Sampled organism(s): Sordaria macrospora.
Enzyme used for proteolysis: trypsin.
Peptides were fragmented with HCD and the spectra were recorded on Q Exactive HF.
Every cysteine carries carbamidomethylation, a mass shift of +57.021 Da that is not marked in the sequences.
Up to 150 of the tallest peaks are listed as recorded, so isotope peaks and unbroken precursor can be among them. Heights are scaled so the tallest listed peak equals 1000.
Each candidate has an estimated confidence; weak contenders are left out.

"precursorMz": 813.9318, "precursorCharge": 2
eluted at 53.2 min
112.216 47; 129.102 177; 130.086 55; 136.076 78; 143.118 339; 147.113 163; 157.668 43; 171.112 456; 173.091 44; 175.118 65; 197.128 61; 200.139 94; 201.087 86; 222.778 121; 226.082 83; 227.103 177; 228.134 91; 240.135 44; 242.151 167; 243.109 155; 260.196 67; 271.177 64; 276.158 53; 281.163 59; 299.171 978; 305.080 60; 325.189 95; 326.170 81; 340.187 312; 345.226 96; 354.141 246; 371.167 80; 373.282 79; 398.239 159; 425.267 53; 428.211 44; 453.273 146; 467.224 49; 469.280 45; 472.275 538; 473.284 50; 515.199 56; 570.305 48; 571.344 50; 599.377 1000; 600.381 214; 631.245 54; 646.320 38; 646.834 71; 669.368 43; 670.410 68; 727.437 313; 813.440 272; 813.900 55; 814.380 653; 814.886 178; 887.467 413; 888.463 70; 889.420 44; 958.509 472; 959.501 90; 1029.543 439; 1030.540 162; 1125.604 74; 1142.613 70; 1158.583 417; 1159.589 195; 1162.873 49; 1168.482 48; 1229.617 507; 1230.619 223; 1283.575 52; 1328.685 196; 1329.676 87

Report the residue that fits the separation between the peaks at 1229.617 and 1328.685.
The gap amounts to 99.068; the matching residue is valine (V) at residue mass 99.068.

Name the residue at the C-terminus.
K, lysine.

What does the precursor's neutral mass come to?
Mass (neutral) 1625.849 Da, computed as (m/z − 1.00728) × 2.

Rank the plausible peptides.
  GLQVAEAACGAPELLK (confidence 99%)

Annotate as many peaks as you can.
147.113  y1
260.196  y2
373.282  y3
599.377  y5
670.410  y6
727.437  y7
887.467  y8
958.509  y9
1029.543  y10
1158.583  y11
1229.617  y12
1328.685  y13
171.112  b2
299.171  b3
398.239  b4
469.280  b5
669.368  b7
129.102  y1-H2O
130.086  y1-NH3
281.163  b3-H2O
143.118  a2
271.177  a3
173.091  int AE-CO
200.139  int QV-CO
201.087  int AE
227.103  int PE
228.134  int QV
242.151  int LQ
340.187  int PEL
428.211  int QVAE
453.273  int PELL
600.381  y5 13C
888.463  y8 13C
1030.540  y10 13C
1159.589  y11 13C
1230.619  y12 13C

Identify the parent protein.
methylmalonate-semialdehyde dehydrogenase (CoA acylating) (SMACR_04851, A0A8S8ZY10), residues 192 to 207.

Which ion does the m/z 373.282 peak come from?
Ion y3 is the peak at m/z 373.282: the last 3 residues (LLK), charge 1+.

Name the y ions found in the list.
y1, y2, y3, y5, y6, y7, y8, y9, y10, y11, y12 and y13.